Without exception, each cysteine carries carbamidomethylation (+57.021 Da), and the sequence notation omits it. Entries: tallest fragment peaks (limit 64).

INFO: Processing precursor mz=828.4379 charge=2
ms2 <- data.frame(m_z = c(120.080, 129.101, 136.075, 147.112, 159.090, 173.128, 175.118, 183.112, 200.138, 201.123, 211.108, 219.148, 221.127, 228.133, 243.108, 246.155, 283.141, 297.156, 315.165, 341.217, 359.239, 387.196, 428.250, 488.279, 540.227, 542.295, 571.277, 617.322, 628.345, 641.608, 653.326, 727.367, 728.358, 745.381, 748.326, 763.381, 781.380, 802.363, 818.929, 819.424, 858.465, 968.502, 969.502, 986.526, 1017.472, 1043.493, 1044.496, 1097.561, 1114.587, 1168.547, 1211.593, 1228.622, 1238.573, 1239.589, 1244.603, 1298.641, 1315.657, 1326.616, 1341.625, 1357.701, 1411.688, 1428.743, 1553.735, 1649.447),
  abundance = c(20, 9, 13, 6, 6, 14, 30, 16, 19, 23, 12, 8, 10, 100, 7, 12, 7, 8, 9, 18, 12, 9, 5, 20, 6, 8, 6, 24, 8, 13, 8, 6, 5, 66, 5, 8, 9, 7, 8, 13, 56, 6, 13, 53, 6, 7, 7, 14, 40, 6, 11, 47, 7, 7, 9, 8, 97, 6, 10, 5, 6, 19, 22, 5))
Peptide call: INLSNQQIQEELAR (confidence 99%)
Modifications: none
Theoretical neutral mass: 1654.8638 Da
Explained intensity: 76%
Bonds covered: 12 of 13
Observed mass: 1654.861 Da
Annotation:
* 173.128 = internal LS-CO
* 175.118 = y_1
* 183.112 = internal LS-H2O
* 200.138 = a_2
* 201.123 = internal LS
* 211.108 = b_2-NH3
* 228.133 = b_2
* 243.108 = internal NQ
* 246.155 = y_2
* 297.156 = internal NLS-H2O
* 315.165 = internal NLS
* 341.217 = b_3
* 359.239 = y_3
* 428.250 = b_4
* 488.279 = y_4
* 542.295 = b_5
* 617.322 = y_5
* 653.326 = b_6-NH3
* 727.367 = y_6-H2O
* 728.358 = y_6-NH3
* 745.381 = y_6
* 763.381 = y_13-NH3²⁺
* 781.380 = b_7-NH3
* 819.424 = prec-H2O²⁺
* 858.465 = y_7
* 969.502 = y_8-NH3
* 986.526 = y_8
* 1097.561 = y_9-NH3
* 1114.587 = y_9
* 1211.593 = y_10-NH3
* 1228.622 = y_10
* 1315.657 = y_11
* 1428.743 = y_12

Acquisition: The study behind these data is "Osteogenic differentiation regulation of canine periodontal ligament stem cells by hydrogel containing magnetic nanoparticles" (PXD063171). This sample is of Canis lupus lupus origin. The sample: material: periodontal ligament stem cells. The enzyme used for digestion was trypsin. The spectra were recorded on Q Exactive.